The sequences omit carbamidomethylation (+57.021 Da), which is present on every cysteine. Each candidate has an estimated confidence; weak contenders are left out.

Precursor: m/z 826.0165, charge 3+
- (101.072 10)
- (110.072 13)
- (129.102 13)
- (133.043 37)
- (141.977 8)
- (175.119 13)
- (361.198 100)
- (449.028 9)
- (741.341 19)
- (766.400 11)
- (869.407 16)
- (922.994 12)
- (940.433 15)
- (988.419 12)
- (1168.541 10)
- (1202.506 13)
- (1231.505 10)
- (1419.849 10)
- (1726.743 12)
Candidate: SGCAASHFAVQECMAQHQDWR
Match confidence: 0.90
Other candidates: none
PTMs: only the fixed ones
Chemical formula: C102H150N34O33S3
Calculated mass: 2475.0267 Da
Share of listed intensity explained: 71%
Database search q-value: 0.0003
From protein: Cytochrome c oxidase assembly factor 4 homolog, mitochondrial (COA4, Q9NYJ1)
Protein positions: 32-52
Organism: Homo sapiens
Precursor neutral mass: 2475.028 Da
Interpreted peaks:
- (101.072 10) "immonium Q"
- (110.072 13) "immonium H"
- (129.102 13) "unassigned"
- (133.043 37) "immonium C(cam)"
- (141.977 8) "unassigned"
- (175.119 13) "y1"
- (361.198 100) "y2"
- (449.028 9) "unassigned"
- (741.341 19) "y5"
- (766.400 11) "unassigned"
- (869.407 16) "y6"
- (922.994 12) "unassigned"
- (940.433 15) "y7"
- (988.419 12) "b10"
- (1168.541 10) "unassigned"
- (1202.506 13) "unassigned"
- (1231.505 10) "y9"
- (1419.849 10) "unassigned"
- (1726.743 12) "unassigned"

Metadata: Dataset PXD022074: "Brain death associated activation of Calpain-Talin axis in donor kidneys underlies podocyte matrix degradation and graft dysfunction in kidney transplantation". The origin of the sample is Homo sapiens. Sample conditions: run type: fraction series; material: kidney cortex biopsy, pooled; fraction: gel slice 23. Proteins were proteolysed with trypsin. Instrument = Q Exactive HF.